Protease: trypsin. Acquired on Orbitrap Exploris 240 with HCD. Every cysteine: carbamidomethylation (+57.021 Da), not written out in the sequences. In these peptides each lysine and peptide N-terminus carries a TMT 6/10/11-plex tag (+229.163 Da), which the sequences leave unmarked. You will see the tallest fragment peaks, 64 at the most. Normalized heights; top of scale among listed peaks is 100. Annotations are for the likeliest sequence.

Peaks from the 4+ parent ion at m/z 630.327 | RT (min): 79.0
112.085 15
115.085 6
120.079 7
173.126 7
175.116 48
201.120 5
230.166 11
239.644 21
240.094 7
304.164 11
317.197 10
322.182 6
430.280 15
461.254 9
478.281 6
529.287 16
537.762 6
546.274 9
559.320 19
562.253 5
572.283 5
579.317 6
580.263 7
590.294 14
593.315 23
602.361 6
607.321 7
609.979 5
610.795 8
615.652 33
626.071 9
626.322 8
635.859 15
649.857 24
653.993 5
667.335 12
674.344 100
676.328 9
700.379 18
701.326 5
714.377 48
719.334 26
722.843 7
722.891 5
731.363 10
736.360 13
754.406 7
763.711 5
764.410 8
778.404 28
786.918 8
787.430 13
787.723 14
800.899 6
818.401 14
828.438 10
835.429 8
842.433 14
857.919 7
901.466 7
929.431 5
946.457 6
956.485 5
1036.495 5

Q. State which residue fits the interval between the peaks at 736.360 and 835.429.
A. The observed gap, 99.069, agrees with the residue mass of valine (V), 99.068.

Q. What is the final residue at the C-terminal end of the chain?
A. The residue is arginine (R).

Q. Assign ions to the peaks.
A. imm R-NH3 (112.085); imm F (120.079); y1+ (175.116); whole tag (230.166); y3++ (239.644); y4++ (304.164); b1+ (317.197); b2+ (430.280); y3-NH3+ (461.254); y3+ (478.281); b7++ (529.287); y8-NH3++ (537.762); y8++ (546.274); b3+ (559.320); internal EEFR (562.253); y4-NH3+ (590.294); b8++ (593.315); y4+ (607.321); y9++ (610.795); y14+++ (615.652); p-NH3++++ (626.071); p-NH3++++ isotope (626.322); b9++ (649.857); y15+++ (653.993); y10++ (667.335); b4+ (674.344); b10++ (714.377); y5-NH3+ (719.334); y11++ (731.363); y5+ (736.360); b11++ (778.404); b5+ (787.430); y12-NH3++ (800.899); y6-NH3+ (818.401); y6+ (835.429); b12++ (842.433); y13-NH3++ (857.919); b6+ (901.466); y7-NH3+ (946.457); b14++ (956.485); y16-NH3++ (1036.495)

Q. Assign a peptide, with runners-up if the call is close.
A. SLEDLNRQLEQQVEEFRR (0.99)

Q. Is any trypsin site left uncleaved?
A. The sequence shows 2: after R7 and R17.

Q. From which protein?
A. Apolipoprotein A-IV (Apoa4, P06728), residues 288 to 305.